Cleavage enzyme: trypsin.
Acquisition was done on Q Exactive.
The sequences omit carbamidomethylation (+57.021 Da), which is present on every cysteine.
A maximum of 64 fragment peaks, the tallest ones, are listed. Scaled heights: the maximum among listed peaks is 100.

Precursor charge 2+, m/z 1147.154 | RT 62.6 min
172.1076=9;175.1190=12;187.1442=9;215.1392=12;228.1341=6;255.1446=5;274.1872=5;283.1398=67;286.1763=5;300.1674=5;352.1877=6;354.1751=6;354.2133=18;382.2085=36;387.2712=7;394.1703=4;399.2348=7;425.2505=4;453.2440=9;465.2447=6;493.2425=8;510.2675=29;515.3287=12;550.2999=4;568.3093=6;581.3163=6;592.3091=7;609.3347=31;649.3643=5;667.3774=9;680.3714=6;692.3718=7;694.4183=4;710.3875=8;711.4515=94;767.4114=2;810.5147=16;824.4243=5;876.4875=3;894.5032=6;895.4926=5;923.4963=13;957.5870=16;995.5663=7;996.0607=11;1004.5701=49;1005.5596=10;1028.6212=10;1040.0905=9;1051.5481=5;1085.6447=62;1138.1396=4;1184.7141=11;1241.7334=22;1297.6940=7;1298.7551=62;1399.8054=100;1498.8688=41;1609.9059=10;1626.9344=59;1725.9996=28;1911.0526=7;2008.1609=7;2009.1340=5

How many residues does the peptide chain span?
Residue count: 24.

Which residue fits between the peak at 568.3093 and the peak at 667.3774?
The residue matching the gap of 99.0681 is valine (V), residue mass 99.0684.

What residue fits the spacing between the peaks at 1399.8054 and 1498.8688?
The peaks are 99.0634 apart, matching valine (V) with residue mass 99.0684.

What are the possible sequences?
TLAPGQVQVTGGVGAFVPVGALVR
P(correct): 99%

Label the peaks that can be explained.
1399.8054 [y15], 711.4515 [y7], 283.1398 [PGQ internal], 1298.7551 [y14], 1085.6447 [y11], 1626.9344 [y17], 1004.5701 [y21^2], 1498.8688 [y16], 382.2085 [PGQV internal], 609.3347 [PGQVQV internal], 510.2675 [PGQVQ internal], 1725.9996 [y18], 1241.7334 [y13], 810.5147 [y8], 957.5870 [y9], 175.1190 [y1], 515.3287 [y5], 215.1392 [b2], 996.0607 [y21-NH3^2], 1184.7141 [y12], 1609.9059 [y17-NH3], 1028.6212 [y10], 667.3774 [b7], 187.1442 [a2], 1040.0905 [y22^2], 387.2712 [y3], 568.3093 [b6], 228.1341 [QV internal], 354.1751 [APGQ internal], 894.5032 [b9], 649.3643 [b7-H2O], 286.1763 [b3], 274.1872 [y2], 550.2999 [b6-H2O], 1138.1396 [p-H2O^2], 694.4183 [y7-NH3], 876.4875 [b9-H2O]

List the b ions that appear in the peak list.
b2, b3, b6, b7 and b9.